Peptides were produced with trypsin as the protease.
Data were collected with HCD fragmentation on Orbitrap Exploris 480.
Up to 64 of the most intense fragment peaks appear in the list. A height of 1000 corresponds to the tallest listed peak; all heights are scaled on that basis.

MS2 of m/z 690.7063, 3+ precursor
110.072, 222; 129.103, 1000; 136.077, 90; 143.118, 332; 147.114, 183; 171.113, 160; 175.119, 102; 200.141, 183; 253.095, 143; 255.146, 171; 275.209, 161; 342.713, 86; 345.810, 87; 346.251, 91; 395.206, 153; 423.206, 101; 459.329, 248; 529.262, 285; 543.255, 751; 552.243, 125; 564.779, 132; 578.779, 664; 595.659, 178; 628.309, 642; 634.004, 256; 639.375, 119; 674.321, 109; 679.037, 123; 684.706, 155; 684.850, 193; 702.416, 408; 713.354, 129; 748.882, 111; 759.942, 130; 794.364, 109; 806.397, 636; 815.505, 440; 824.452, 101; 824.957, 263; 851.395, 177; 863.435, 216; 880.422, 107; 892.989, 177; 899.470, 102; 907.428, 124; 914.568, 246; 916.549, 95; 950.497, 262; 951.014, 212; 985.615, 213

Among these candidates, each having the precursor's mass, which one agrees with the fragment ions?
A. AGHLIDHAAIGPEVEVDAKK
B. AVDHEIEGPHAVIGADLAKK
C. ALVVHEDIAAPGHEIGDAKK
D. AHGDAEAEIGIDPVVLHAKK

Candidate B: AVDHEIEGPHAVIGADLAKK.

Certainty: 99%
Marked peaks:
y1-18 129.103
b10^2 543.255
b11^2 578.779
b12^2 628.309
b16^2 806.397
y8 815.505
y7 702.416
a2 143.118
y18^2 950.497
y18^3 634.004
y4 459.329
y9 914.568
immonium H 110.072
y10 985.615
b13^2 684.850
y1 147.114
int. AK 200.141
y17^3 595.659
y17^2 892.989
b8 851.395
y2 275.209
b2 171.113
parent-18^3 684.706
a4 395.206
int. DH 253.095
y15^2 759.942
b14^2 713.354
b5 552.243
b15^2 748.882
b7 794.364
y16^2 824.452
b4 423.206
y3 346.251